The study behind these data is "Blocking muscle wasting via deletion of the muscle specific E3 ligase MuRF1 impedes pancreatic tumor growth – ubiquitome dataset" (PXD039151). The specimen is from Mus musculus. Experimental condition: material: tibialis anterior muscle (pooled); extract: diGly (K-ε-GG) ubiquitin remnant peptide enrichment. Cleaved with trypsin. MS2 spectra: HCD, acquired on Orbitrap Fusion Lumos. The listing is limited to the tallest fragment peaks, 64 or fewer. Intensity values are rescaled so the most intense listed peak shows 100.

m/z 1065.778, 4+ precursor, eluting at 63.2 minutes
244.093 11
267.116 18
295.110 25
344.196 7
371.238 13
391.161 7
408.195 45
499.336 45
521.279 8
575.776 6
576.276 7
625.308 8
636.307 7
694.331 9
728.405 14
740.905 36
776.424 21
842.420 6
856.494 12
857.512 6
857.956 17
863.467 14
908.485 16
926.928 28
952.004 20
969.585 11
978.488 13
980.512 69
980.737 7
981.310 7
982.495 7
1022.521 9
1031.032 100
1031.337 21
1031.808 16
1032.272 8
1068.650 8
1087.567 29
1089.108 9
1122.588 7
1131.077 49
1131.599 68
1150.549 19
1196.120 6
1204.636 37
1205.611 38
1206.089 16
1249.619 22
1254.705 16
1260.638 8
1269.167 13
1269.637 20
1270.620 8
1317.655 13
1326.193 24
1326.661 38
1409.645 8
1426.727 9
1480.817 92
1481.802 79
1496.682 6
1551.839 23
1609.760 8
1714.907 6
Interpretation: M[Oxidation]FIIDKVDGDVC[Carbamidomethyl]SLNEFSITGSTYAPEGEVLKNDKPVR
Conf.: 99%
Other candidates: n/a
Modified residues: oxidation on M1 and carbamidomethylation on C12; Intensity explained: 72%; Backbone bonds with an ion: 29 of 37; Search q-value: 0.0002; Observed mass: 4259.083 Da
Peak identities: 244.09 is int(NE), 267.12 is a2, 295.11 is b2, 344.20 is b3-CH4SO, 371.24 is y3, 391.16 is int(NEF), 408.20 is b3, 499.34 is y4, 521.28 is b4, 575.78 is b10 2+, 576.28 is b10 2+ isotope, 625.31 is b11 2+, 636.31 is b5, 728.41 is y6, 740.91 is y13 2+, 776.42 is y14 2+, 856.49 is y7, 857.96 is y15 2+, 863.47 is b7, 908.49 is y16 2+, 926.93 is b16 2+, 952.00 is y17 2+, 969.59 is y8, 978.49 is b8, 980.51 is y18 2+, 1022.52 is y19-NH3 2+, 1031.03 is y19 2+, 1068.65 is y9, 1087.57 is y20 2+, 1122.59 is y21-NH3 2+, 1131.08 is y21 2+, 1150.55 is b10, 1196.12 is y22-NH3 2+, 1204.64 is y22 2+, 1249.62 is b11, 1254.71 is y11, 1260.64 is y23-NH3 2+, 1269.17 is y23 2+, 1317.66 is y24-NH3 2+, 1326.19 is y24 2+, 1409.65 is b12, 1480.82 is y13, 1496.68 is b13, 1551.84 is y14, 1609.76 is b14, 1714.91 is y15